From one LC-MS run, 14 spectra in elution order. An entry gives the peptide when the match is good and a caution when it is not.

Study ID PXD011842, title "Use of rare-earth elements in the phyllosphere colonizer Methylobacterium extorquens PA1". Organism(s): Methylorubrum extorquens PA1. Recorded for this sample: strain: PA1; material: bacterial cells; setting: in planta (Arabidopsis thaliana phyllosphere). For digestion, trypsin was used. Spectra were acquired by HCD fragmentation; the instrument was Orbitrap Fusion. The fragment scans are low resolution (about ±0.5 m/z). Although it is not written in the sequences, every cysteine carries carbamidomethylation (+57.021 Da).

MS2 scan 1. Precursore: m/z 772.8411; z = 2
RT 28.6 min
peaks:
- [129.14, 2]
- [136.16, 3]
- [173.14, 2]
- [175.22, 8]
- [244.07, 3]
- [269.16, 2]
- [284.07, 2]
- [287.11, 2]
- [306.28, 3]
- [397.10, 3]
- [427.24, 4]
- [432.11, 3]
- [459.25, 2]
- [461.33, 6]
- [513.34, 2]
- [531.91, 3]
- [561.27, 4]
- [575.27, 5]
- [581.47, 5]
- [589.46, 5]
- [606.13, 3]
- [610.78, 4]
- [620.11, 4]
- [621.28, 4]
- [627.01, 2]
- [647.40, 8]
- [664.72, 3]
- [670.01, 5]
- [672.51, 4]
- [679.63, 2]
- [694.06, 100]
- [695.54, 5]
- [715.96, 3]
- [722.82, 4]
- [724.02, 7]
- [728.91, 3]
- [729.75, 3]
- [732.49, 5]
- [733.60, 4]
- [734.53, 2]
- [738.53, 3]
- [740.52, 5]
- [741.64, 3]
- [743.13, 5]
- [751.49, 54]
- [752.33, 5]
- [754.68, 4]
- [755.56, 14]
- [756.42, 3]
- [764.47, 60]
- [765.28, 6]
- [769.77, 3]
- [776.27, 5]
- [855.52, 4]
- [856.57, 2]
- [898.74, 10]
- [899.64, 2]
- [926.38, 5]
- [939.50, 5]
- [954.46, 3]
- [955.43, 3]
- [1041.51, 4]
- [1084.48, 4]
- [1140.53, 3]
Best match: (+43.01)-DGAYRYEGEGQTR (medium, 75%); else another sequence or form (very low, 25%)
Observed mass: 1543.668 Da
Marked peaks:
m/z 175.22: y1
m/z 461.33: y4
m/z 647.40: y6
m/z 939.50: y8
m/z 694.06: y12^2+
m/z 287.11: b3
m/z 1084.48: b9
m/z 269.16: b3-H2O
m/z 589.46: b5-NH3
m/z 751.49: b6-H2O
m/z 136.16: imm(Y)

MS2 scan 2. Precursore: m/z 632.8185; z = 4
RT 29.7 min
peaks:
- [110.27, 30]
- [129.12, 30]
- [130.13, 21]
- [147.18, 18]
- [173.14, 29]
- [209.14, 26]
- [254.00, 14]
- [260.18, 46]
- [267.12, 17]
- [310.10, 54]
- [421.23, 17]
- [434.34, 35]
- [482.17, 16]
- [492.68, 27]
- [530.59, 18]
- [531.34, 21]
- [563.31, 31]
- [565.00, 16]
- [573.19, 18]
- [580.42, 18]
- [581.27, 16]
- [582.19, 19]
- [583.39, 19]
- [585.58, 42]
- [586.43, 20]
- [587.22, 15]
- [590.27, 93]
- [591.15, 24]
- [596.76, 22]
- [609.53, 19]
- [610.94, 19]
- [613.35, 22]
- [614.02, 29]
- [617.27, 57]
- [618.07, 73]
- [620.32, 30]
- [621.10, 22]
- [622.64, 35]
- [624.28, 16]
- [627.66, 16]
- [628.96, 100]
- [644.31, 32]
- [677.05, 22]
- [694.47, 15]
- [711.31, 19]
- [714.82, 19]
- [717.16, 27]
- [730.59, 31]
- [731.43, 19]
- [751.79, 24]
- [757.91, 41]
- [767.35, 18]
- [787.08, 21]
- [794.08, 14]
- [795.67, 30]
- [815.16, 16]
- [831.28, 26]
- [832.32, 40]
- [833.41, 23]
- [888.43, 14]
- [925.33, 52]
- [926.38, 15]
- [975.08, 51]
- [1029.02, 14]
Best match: (+43.01)-EHATVVGSDGGHVGTVDHVGKGEIK (medium, 70%); else another sequence or form (very low, 30%)
Observed mass: 2527.245 Da
Marked peaks:
m/z 147.18: y1
m/z 260.18: y2
m/z 730.59: y7
m/z 434.34: y8^2+
m/z 620.32: y12^2+
m/z 767.35: y15^2+
m/z 795.67: y16^2+
m/z 925.33: y19^2+
m/z 617.27: y19^3+
m/z 173.14: b1
m/z 310.10: b2
m/z 482.17: b4
m/z 831.28: b17^2+
m/z 129.12: y1-H2O
m/z 613.35: y6-H2O
m/z 563.31: b5-H2O or y17-H2O^3+
m/z 110.27: imm(H)
m/z 731.43: y7 isotope

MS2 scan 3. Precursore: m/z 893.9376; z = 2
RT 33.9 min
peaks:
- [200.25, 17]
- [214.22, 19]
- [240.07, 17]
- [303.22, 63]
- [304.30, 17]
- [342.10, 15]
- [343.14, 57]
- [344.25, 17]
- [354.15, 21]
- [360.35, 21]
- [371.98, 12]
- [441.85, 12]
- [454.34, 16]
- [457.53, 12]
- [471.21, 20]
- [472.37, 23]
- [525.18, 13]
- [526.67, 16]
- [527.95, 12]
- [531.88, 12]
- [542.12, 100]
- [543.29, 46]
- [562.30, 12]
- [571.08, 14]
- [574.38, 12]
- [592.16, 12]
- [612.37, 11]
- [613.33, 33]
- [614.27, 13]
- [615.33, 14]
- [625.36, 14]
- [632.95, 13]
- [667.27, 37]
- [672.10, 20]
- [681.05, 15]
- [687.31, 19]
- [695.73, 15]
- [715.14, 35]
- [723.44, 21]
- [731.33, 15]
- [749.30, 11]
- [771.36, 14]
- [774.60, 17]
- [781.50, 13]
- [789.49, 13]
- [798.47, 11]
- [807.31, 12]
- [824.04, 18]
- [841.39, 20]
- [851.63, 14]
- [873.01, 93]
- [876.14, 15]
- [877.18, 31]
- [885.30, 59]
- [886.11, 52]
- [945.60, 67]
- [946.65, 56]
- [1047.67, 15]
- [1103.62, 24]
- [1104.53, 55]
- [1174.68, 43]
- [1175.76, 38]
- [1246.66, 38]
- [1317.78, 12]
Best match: (+43.01)-GLEQAAAGTPQSQSDKR (medium, 75%); else another sequence or form (very low, 25%)
Observed mass: 1785.861 Da
Marked peaks:
m/z 303.22: y2
m/z 945.60: y8
m/z 1103.62: y10
m/z 1174.68: y11
m/z 214.22: b2
m/z 343.14: b3
m/z 471.21: b4
m/z 613.33: b6
m/z 615.33: y5-H2O
m/z 525.18: b5-NH3
m/z 667.27: b7-NH3
m/z 885.30: precursor-H2O^2+
m/z 614.27: b6 isotope
m/z 1175.76: y11 isotope

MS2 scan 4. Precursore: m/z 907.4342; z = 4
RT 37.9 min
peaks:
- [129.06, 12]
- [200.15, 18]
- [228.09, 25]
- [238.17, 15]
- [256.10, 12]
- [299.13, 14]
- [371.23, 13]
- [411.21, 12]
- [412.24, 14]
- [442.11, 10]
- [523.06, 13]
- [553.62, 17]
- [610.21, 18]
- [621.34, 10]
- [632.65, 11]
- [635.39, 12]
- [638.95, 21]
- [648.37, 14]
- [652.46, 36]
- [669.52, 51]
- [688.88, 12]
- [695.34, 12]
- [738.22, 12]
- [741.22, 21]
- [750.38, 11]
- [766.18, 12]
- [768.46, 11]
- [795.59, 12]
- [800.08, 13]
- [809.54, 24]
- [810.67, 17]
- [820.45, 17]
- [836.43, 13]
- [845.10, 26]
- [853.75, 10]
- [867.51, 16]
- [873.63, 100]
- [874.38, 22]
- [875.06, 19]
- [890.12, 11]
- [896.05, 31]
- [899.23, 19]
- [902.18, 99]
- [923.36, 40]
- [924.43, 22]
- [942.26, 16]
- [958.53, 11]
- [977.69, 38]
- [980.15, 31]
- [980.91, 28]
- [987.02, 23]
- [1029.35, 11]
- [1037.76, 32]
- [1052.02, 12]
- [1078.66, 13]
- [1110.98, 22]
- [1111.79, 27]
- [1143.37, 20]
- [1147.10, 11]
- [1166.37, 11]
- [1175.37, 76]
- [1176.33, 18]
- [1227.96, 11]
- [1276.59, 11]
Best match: NLAGGQQPASPGTVGAM(+15.99)N(+0.98)NVGAGQGVGNKPGSDQTSSAK (low, 50%); else NLAGGQQPASPGTVGAM(+15.99)NN(+0.98)VGAGQGVGNKPGSDQTSSAK (very low, 35%); else another sequence or form (very low, 15%)
Organism: Methylorubrum extorquens | Observed mass: 3625.708 Da
Marked peaks under the best match:
m/z 621.34: y6
m/z 412.24: y8^2+
m/z 977.69: y10
m/z 553.62: y11^2+
m/z 1276.59: y13
m/z 638.95: y13^2+
m/z 873.63: y19^2+
m/z 923.36: y20^2+
m/z 980.15: y21^2+
m/z 1037.76: y22^2+
m/z 1110.98: y23^2+
m/z 741.22: y23^3+
m/z 1175.37: y25^2+
m/z 902.18: y29^3+
m/z 987.02: y32^3+
m/z 228.09: b2
m/z 299.13: b3
m/z 669.52: b7
m/z 1078.66: b12
m/z 652.46: b7-NH3
m/z 820.45: b9-NH3
m/z 200.15: a2 or y2-H2O
m/z 809.54: y17^2+ or a9

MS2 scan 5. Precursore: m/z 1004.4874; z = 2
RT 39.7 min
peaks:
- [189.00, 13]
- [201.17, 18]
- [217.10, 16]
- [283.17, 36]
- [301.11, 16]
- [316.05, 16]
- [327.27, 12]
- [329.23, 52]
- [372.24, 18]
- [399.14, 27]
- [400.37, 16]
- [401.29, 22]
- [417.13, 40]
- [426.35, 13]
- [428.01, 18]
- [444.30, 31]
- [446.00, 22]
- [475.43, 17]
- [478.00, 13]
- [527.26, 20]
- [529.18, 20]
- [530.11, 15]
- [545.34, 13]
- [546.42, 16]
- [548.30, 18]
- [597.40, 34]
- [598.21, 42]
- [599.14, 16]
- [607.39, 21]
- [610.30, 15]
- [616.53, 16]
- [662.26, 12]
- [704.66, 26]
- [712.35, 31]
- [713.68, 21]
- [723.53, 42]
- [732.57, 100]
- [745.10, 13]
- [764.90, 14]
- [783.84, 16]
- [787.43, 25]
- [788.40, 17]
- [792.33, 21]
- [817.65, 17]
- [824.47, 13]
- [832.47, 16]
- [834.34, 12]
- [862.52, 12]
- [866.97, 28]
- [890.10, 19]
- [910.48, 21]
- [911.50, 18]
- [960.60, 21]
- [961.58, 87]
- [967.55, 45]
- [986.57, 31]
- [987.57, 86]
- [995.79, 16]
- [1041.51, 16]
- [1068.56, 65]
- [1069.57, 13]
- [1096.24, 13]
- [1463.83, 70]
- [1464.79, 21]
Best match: VTDTQPGQLTGPTNGPN(+0.98)GPR (fairly high, 90%); else VTDTQPGQLTGPTN(+0.98)GPNGPR (very low, 5%)
Mods: deamidation on N17 | Theoretical neutral mass: 2006.9657 Da | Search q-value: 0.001 | Observed mass: 2006.960 Da | Residues the ladder does not order: V1-T2, P6-L9, P12-T13, G15-P16, G18-R20
Marked peaks under the best match:
m/z 329.23: y3
m/z 444.30: y4
m/z 598.21: y6
m/z 712.35: y7
m/z 910.48: y9
m/z 967.55: y10
m/z 1068.56: y11
m/z 1463.83: y15
m/z 732.57: y15^2+
m/z 201.17: b2
m/z 316.05: b3
m/z 417.13: b4
m/z 545.34: b5
m/z 1041.51: b10
m/z 426.35: y4-H2O
m/z 475.43: y10-H2O^2+
m/z 723.53: y15-H2O^2+
m/z 399.14: b4-H2O
m/z 527.26: b5-H2O
m/z 995.79: precursor-H2O^2+
m/z 599.14: y6 isotope
m/z 1069.57: y11 isotope
m/z 1464.79: y15 isotope

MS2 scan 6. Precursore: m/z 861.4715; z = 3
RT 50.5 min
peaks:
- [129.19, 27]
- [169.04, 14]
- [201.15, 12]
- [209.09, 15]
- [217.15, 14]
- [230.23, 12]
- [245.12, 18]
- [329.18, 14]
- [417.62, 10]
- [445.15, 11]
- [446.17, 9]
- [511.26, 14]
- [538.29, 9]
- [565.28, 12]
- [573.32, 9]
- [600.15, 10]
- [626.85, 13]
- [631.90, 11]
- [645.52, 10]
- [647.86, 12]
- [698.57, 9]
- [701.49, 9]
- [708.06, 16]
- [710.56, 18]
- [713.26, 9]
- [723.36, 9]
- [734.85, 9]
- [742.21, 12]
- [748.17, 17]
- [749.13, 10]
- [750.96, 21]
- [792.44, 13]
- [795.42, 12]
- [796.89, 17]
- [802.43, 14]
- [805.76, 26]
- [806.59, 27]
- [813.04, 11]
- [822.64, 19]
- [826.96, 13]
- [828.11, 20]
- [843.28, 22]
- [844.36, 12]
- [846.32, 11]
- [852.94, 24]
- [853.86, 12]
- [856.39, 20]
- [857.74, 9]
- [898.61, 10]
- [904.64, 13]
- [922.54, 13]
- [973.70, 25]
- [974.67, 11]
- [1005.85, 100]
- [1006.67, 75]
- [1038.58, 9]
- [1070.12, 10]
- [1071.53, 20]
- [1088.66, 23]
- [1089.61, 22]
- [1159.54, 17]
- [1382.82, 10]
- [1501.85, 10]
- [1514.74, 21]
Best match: LMVTKPIDGKPATAAN(+0.98)GGTIGIAAASR (fairly high, 85%); else another sequence or form (very low, 15%)
Mods: deamidation on N16 | Theoretical neutral mass: 2581.3898 Da | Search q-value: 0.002 | Observed mass: 2581.393 Da | Residues the ladder does not order: L1-M2, V3-T4, P6-D8, G9-A14, G17-I20, G21-R27
Marked peaks:
m/z 645.52: y7
m/z 973.70: y11
m/z 1088.66: y12
m/z 1159.54: y13
m/z 843.28: y19^2+
m/z 1005.85: y22^2+
m/z 245.12: b2
m/z 445.15: b4
m/z 573.32: b5
m/z 898.61: b8
m/z 748.17: b15^2+
m/z 1071.53: y12-NH3
m/z 217.15: a2
m/z 805.76: b16^2+ or y18-H2O^2+
m/z 974.67: y11 isotope

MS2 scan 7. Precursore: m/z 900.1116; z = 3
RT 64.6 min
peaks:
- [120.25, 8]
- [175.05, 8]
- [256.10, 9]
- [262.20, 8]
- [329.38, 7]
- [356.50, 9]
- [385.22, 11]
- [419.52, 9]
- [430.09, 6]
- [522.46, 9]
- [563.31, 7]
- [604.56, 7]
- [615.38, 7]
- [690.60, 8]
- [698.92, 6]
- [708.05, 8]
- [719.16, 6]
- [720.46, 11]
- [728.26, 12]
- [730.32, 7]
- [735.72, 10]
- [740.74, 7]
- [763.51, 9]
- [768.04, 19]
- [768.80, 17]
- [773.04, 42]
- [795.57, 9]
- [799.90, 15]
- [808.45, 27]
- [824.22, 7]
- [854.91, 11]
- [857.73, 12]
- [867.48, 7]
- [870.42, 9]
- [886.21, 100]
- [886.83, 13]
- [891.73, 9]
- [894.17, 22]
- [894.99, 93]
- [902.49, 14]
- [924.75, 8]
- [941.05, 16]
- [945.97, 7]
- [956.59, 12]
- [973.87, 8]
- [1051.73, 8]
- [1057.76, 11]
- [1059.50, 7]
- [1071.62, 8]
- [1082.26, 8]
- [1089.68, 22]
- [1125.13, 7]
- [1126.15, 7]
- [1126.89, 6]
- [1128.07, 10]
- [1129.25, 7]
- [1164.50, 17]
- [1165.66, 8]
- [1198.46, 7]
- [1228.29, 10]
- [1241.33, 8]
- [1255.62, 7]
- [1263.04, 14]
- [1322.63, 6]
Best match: unassigned
Observed mass: 2697.313 Da

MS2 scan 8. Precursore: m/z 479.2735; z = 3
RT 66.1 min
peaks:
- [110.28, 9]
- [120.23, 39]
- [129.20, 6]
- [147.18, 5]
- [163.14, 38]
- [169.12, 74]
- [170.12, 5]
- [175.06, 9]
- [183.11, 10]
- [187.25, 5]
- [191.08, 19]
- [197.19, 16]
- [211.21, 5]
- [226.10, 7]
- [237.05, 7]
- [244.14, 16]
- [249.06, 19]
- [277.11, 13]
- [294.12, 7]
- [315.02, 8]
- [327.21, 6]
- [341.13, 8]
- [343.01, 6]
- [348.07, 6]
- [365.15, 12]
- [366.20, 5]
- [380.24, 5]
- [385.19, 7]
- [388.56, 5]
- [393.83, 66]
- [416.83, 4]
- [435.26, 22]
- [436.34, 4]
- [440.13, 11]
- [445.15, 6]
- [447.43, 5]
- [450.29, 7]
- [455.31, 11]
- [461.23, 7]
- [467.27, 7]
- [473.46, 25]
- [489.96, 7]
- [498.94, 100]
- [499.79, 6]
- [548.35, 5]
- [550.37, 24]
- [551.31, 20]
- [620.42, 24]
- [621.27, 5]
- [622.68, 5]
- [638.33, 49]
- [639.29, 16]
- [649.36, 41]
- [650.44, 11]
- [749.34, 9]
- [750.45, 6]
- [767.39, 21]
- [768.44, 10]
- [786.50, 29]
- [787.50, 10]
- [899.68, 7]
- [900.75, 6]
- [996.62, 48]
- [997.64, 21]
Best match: PVSGVPLHVDFLR (high, 99%)
Mods: none | Theoretical neutral mass: 1434.7983 Da | Organism: Methylorubrum extorquens | Observed mass: 1434.799 Da | Peptide ends: one end was not made by the enzyme | Residues the ladder does not order: P1-V2, S3-G4, F11-L12
Marked peaks:
m/z 175.06: y1
m/z 435.26: y3
m/z 550.37: y4
m/z 649.36: y5
m/z 786.50: y6
m/z 393.83: y6^2+
m/z 899.68: y7
m/z 450.29: y7^2+
m/z 996.62: y8
m/z 498.94: y8^2+
m/z 548.35: y9^2+
m/z 620.42: y11^2+
m/z 197.19: b2
m/z 341.13: b4
m/z 489.96: y8-H2O^2+
m/z 169.12: a2
m/z 473.46: precursor-H2O^3+
m/z 120.23: imm(F)
m/z 436.34: y3 isotope
m/z 997.64: y8 isotope

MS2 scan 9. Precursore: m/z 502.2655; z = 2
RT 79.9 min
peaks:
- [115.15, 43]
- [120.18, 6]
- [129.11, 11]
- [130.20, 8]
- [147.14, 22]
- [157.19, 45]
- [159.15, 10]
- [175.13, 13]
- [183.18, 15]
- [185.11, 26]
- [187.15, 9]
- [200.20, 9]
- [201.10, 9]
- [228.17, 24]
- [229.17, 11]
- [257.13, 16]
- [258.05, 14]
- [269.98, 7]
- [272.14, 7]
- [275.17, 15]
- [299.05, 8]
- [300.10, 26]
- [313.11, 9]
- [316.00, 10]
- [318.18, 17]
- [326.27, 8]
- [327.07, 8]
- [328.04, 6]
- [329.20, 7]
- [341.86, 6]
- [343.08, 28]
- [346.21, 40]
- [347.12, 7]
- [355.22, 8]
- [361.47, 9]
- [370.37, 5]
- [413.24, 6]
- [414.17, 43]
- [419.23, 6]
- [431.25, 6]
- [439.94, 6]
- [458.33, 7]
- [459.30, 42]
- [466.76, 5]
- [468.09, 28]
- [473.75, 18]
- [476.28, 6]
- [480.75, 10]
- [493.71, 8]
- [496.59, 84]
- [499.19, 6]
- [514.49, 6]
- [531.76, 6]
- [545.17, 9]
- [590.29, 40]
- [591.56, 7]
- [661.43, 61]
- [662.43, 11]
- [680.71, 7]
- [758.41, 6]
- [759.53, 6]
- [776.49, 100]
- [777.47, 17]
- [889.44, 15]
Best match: (+43.01)-ALDAMLAQK (fairly high, 90%)
Mods: carbamylation on the N-terminus | Theoretical neutral mass: 1002.5168 Da | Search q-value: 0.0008 | Organism: Methylorubrum extorquens | Observed mass: 1002.516 Da | Residues the ladder does not order: none
Marked peaks:
m/z 147.14: y1
m/z 275.17: y2
m/z 346.21: y3
m/z 459.30: y4
m/z 590.29: y5
m/z 661.43: y6
m/z 776.49: y7
m/z 889.44: y8
m/z 115.15: b1
m/z 228.17: b2
m/z 343.08: b3
m/z 414.17: b4
m/z 545.17: b5
m/z 129.11: y1-H2O
m/z 257.13: y2-H2O
m/z 329.20: y3-NH3
m/z 758.41: y7-H2O
m/z 200.20: a2
m/z 662.43: y6 isotope
m/z 777.47: y7 isotope

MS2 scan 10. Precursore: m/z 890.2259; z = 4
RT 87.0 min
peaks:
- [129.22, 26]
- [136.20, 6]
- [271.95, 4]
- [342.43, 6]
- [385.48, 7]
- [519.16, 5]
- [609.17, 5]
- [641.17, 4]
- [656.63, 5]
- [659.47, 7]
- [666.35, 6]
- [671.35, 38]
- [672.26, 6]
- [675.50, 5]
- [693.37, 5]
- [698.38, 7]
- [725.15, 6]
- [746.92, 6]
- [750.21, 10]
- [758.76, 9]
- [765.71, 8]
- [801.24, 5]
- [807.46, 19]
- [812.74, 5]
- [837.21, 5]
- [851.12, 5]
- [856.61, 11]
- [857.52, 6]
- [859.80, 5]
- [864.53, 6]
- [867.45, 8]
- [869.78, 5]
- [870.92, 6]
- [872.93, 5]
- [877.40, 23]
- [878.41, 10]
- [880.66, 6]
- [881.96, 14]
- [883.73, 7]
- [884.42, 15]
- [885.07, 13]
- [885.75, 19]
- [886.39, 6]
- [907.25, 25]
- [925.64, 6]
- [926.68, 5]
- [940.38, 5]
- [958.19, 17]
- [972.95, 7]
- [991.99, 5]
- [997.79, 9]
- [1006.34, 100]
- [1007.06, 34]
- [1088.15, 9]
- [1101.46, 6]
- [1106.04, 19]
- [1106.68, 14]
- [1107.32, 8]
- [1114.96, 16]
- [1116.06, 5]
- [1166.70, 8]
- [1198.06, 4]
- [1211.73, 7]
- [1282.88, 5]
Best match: LKPPFPANMGLYGCPTTVNNVESIAVAGTILRR selected as M+1 (medium, 70%); else LKPPFPANMGLYGCPTTVNN(+0.98)VESIAVAGTILRR (very low, 10%); else LKPPFPANMGLYGCPTTVN(+0.98)NVESIAVAGTILRR (very low, 10%)
Organism: Methylorubrum extorquens | Observed mass: 3556.874 Da (M+1 peak)
Marked peaks under the best match:
m/z 750.21: y14^2+
m/z 807.46: y15^2+
m/z 856.61: y16^2+
m/z 907.25: y17^2+
m/z 1006.34: y19^2+
m/z 671.35: y19^3+
m/z 1114.96: y21^2+
m/z 1166.70: b11
m/z 872.93: b16^2+
m/z 972.95: b18^2+
m/z 698.38: y6-NH3
m/z 136.20: imm(Y)

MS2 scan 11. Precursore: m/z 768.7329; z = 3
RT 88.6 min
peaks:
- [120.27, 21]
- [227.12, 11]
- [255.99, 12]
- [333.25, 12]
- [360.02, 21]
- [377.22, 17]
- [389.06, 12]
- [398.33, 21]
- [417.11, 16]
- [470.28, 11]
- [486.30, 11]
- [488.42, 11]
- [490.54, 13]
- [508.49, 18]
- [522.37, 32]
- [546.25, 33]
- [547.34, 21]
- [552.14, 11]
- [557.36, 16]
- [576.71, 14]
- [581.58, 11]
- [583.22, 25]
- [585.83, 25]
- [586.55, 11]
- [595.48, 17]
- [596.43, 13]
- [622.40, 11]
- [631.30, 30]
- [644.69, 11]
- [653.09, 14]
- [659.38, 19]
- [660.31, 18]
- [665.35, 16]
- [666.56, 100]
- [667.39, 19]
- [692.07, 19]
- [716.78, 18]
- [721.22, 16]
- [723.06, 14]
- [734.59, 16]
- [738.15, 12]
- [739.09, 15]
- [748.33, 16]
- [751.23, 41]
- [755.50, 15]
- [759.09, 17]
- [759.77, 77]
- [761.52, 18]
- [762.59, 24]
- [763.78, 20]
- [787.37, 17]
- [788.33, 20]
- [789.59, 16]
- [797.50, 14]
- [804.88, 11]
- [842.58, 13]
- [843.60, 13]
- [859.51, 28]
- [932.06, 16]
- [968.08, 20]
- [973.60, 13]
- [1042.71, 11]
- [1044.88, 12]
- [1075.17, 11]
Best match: VRPYASPEAAFAALAELEGQGR selected as M+1 (high, 99%)
Mods: none | Theoretical neutral mass: 2302.1706 Da | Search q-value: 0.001 | Observed mass: 2303.177 Da (M+1 peak) | Residues the ladder does not order: V1-R2, P3-A9, Q20-R22
Marked peaks:
m/z 360.02: y3
m/z 417.11: y4
m/z 546.25: y5
m/z 659.38: y6
m/z 788.33: y7
m/z 859.51: y8
m/z 255.99: b2
m/z 486.30: b9^2+
m/z 1042.71: b10
m/z 595.48: b11^2+
m/z 666.56: b13^2+
m/z 723.06: b14^2+
m/z 631.30: y12^2+ or b12^2+
m/z 762.59: precursor-H2O^3+
m/z 120.27: imm(F)

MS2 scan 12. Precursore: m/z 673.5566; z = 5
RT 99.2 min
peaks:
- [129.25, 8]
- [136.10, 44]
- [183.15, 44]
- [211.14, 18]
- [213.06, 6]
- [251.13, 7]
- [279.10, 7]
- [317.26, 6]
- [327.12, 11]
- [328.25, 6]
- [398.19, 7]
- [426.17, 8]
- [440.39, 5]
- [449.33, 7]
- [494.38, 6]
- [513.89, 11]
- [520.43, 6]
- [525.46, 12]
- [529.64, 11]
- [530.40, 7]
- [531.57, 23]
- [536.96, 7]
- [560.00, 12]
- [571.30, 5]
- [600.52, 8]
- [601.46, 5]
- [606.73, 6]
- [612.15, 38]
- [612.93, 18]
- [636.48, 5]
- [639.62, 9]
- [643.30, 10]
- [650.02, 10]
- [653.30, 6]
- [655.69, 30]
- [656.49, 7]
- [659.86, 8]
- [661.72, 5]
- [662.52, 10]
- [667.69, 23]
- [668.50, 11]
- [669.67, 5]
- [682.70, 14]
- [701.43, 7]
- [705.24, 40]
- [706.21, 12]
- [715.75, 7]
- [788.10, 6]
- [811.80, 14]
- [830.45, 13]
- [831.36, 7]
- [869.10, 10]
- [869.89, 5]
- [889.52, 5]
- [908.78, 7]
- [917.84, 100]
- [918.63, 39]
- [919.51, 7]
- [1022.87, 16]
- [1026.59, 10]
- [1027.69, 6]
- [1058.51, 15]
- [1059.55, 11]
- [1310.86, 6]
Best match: N(+0.98)GDKLATELDYVPLPDNVVGLIHEEWKGIK (fairly high, 95%)
Mods: deamidation on N1 | Theoretical neutral mass: 3362.7398 Da | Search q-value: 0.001 | Observed mass: 3362.747 Da | Residues the ladder does not order: N1-A6, L9-D10, Y11-V12, P15-D16, N17-V18, G20-I22, E24-K27, G28-K30
Marked peaks:
m/z 317.26: y3
m/z 889.52: y7
m/z 1026.59: y8
m/z 513.89: y8^2+
m/z 655.69: y11^2+
m/z 705.24: y12^2+
m/z 811.80: y14^2+
m/z 917.84: y16^2+
m/z 612.15: y16^3+
m/z 650.02: y17^3+
m/z 1022.87: y18^2+
m/z 600.52: b6
m/z 701.43: b7
m/z 830.45: b8
m/z 1058.51: b10
m/z 129.25: y1-H2O
m/z 398.19: b4-H2O
m/z 869.10: y15^2+ or b24^3+
m/z 136.10: imm(Y)
m/z 831.36: b8 isotope
m/z 1027.69: y8 isotope
m/z 1059.55: b10 isotope

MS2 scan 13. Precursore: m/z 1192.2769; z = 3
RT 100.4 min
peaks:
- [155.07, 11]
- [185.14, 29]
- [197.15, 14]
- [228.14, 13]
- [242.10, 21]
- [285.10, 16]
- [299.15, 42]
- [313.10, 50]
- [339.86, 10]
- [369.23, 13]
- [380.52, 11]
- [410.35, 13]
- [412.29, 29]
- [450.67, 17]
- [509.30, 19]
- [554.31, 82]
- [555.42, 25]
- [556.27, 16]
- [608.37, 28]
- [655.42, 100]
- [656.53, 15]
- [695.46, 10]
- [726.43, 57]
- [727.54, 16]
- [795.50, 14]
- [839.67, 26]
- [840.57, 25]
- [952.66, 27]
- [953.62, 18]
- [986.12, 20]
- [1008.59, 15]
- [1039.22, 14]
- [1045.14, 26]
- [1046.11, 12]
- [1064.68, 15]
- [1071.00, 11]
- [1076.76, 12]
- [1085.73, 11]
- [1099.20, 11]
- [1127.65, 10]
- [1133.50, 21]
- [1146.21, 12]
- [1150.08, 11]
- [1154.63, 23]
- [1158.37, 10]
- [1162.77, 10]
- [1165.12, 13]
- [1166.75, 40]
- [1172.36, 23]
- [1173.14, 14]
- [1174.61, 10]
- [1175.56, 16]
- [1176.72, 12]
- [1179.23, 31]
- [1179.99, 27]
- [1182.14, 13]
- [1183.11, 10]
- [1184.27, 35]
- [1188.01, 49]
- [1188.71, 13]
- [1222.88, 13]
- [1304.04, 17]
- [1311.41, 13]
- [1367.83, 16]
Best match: AIGAVPVPTVM(+15.99)NGGGFGPTGNDYYGNVLLATPQGPR selected as M+1 (low, 55%); else AIGAVPVPTVM(+15.99)NGGGFGPTGN(+0.98)DYYGNVLLATPQGPR (very low, 15%); else AIGAVPVPTVM(+15.99)N(+0.98)GGGFGPTGNDYYGNVLLATPQGPR (very low, 10%); else another sequence or form (very low, 20%)
Observed mass: 3573.809 Da (M+1 peak)
Marked peaks under the best match:
m/z 554.31: y5
m/z 655.42: y6
m/z 726.43: y7
m/z 952.66: y9
m/z 185.14: b2
m/z 242.10: b3
m/z 313.10: b4
m/z 412.29: b5
m/z 509.30: b6
m/z 608.37: b7
m/z 1166.75: b12
m/z 555.42: y5 isotope
m/z 656.53: y6 isotope
m/z 727.54: y7 isotope
m/z 953.62: y9 isotope

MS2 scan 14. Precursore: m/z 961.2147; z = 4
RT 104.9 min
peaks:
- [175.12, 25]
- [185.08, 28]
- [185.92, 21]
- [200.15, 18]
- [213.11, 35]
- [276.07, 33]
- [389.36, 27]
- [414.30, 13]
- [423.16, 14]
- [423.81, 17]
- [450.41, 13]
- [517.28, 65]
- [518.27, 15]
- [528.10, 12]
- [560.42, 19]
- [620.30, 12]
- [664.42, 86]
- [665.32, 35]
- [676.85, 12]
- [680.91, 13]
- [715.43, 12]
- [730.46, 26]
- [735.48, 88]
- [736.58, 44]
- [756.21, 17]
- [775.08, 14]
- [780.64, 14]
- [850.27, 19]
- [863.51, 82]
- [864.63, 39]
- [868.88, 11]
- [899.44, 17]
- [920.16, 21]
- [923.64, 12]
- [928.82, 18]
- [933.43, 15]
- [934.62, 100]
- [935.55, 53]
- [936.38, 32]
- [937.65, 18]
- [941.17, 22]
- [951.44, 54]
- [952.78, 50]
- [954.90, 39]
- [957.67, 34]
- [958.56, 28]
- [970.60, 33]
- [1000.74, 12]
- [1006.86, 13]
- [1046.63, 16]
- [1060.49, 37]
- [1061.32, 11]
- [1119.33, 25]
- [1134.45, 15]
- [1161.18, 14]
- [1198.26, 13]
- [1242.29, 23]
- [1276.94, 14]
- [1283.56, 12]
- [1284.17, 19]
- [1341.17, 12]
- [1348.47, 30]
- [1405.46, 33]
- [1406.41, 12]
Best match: LVDTMIKDGLWDAFN(+0.98)GYHMGQTAENVAQAFQLTR (medium, 70%); else another sequence or form (very low, 30%)
Observed mass: 3840.830 Da
Marked peaks:
m/z 175.12: y1
m/z 276.07: y2
m/z 389.36: y3
m/z 517.28: y4
m/z 664.42: y5
m/z 735.48: y6
m/z 863.51: y7
m/z 934.62: y8
m/z 951.44: y17^2+
m/z 1119.33: y20^2+
m/z 213.11: b2
m/z 560.42: b5
m/z 756.21: b20^3+
m/z 1283.56: b23^2+
m/z 1348.47: b24^2+
m/z 1405.46: b25^2+
m/z 1060.49: b29^3+
m/z 185.08: a2
m/z 899.44: b8-NH3 or b24^3+
m/z 518.27: y4 isotope
m/z 665.32: y5 isotope
m/z 736.58: y6 isotope
m/z 864.63: y7 isotope
m/z 935.55: y8 isotope